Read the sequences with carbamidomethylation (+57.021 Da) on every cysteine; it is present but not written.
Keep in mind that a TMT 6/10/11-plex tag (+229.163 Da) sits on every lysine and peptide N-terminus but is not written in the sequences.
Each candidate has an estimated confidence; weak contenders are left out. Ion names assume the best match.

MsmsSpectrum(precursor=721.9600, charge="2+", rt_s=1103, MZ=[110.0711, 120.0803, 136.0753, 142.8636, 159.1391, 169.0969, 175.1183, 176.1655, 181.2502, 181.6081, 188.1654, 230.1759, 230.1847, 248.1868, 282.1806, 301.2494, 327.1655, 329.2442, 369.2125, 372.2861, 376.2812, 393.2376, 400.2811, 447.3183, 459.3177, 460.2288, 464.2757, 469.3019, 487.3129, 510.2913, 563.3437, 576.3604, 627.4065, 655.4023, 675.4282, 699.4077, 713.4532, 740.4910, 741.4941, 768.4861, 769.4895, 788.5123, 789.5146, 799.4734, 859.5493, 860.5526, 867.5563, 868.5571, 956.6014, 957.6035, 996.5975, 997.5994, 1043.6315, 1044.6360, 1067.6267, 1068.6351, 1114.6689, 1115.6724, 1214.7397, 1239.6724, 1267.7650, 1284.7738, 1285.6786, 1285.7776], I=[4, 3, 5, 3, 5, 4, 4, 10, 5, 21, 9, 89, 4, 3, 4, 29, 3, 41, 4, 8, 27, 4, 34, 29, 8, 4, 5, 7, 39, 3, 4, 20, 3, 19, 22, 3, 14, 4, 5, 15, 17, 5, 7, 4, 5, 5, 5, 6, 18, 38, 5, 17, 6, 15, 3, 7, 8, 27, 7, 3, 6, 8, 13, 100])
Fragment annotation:
- 376.2812: y1 +K
- 447.3183: y2 +A
- 576.3604: y3 +E
- 675.4282: y4 +V
- 788.5123: y5 +I
- 859.5493: y6 +A
- 956.6014: y7 +P
- 1043.6315: y8 +S
- 1114.6689: y9 +A
- 329.2442: b1 +V
- 400.2811: b2 +A
- 487.3129: b3 +S
- 655.4023: b5 +PA
- 768.4861: b6 +I
- 867.5563: b7 +V
- 996.5975: b8 +E
- 1067.6267: b9 +A
- 469.3019: b3-H2O
- 301.2494: a1
- 372.2861: a2
- 459.3177: a3
- 627.4065: a5
- 740.4910: a6
- 713.4532: precursor-NH3²⁺
- 169.0969: internal-PA
- 282.1806: internal-PAI
- 327.1655: internal-ASPA
- 369.2125: internal-SPAI
- 860.5526: y6 13C
Leading candidate: VASPAIVEAK
Certainty: 99%
Runners-up: none
Modified residues: only the fixed ones
Chemical formula: C60[13C]8H117N13[15N]2O18
Monoisotopic mass: 1441.8910 Da
Matched intensity: 46%
Backbone bonds with an ion: 9 of 9
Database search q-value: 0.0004
Stretches of unproven order: none

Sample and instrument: This sample is of Escherichia coli origin. Protease used: trypsin. Run on Orbitrap Fusion, fragmented with HCD.